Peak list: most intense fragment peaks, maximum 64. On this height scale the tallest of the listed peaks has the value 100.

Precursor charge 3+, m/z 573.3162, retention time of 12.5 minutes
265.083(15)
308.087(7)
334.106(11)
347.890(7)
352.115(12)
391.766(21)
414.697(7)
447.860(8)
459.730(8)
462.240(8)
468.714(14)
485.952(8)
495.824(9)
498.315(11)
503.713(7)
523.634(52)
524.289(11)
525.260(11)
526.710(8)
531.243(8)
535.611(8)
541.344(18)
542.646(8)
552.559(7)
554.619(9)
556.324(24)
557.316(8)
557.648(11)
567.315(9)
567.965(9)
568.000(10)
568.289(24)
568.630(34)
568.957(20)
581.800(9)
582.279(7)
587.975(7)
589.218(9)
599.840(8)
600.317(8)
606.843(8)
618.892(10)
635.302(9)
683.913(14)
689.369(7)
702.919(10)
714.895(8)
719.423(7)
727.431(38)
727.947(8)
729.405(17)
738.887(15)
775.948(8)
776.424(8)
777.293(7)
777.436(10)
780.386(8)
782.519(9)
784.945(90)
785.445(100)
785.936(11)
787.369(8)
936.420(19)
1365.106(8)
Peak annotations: 265.08 y2 | 334.11 y3-H2O | 352.12 y3 | 391.77 b7²⁺ | 468.71 y8²⁺ | 495.82 b9-NH3²⁺ | 525.26 y9²⁺ | 541.34 b5 | 567.32 precursor-H2O³⁺ | 683.91 b12²⁺ | 727.43 b13²⁺ | 738.89 y13²⁺ | 775.95 b14-H2O²⁺ | 776.42 b14-NH3²⁺ | 782.52 b7 | 784.95 b14²⁺ | 785.45 b14²⁺ 13C | 936.42 y8
Likeliest peptide: LKNGKKIPKVEMSDM
Confidence: near certain, 99%
Also possible: none found
Modified residues: none
Theoretical neutral mass: 1716.9266 Da
Precursor error: +0.1 ppm
Intensity explained: 45%
Cleavages seen: 7 of 14
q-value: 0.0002
Organism: Mus musculus
Measured neutral mass: 1716.927 Da

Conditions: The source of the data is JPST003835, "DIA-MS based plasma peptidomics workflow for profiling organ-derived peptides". Organism of origin: Mus musculus. Conditions of this sample: material: kidney; extract: endogenous peptide extract. Measurement was carried out with no protease digestion. What were the spectra measured on? timsTOF HT.